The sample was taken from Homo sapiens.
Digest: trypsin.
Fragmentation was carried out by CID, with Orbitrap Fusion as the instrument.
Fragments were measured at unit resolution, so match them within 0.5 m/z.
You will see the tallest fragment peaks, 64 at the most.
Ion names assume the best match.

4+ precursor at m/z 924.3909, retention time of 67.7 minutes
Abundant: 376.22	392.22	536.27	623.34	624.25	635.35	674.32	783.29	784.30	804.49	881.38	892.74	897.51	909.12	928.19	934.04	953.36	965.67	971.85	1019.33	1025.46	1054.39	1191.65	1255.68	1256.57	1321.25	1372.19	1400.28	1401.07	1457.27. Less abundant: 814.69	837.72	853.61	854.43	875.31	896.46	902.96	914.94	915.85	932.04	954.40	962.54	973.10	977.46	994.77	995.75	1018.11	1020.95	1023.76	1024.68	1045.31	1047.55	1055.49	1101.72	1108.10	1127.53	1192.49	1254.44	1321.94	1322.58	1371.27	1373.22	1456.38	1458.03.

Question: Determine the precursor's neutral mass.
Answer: Evaluating 4 × (m/z − 1.00728) gives 3693.534 Da.

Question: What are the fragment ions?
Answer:
m/z 376.22: y1 +K[+229.1629]
m/z 536.27: y2 +C[+57.0215]
m/z 623.34: y3 +S
m/z 783.29: y4 +C[+57.0215]
m/z 392.22: y4++
m/z 896.46: y5 +L
m/z 953.36: y6 +G
m/z 1054.39: y7 +T
m/z 994.77: y14++
m/z 814.69: y19+++
m/z 1020.95: y24+++
m/z 635.35: b4
m/z 1254.44: b9
m/z 932.04: b15++
m/z 1191.65: b19++
m/z 1255.68: b20++ +Q
m/z 1321.25: b21++ +M
m/z 1400.28: b23++ +TG
m/z 624.25: y3 M+1
m/z 784.30: y4 M+1
m/z 954.40: y6 M+1
m/z 1055.49: y7 M+1

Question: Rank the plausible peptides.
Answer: [+229.1629]-SGC[+57.0215]TPC[+57.0215]SC[+57.0215]DPQGAVRDDC[+57.0215]EQMTGLC[+57.0215]SC[+57.0215]K[+229.1629]
Confidence: 0.99

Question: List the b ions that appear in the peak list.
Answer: b4, b9, b15, b19, b20, b21 and b23.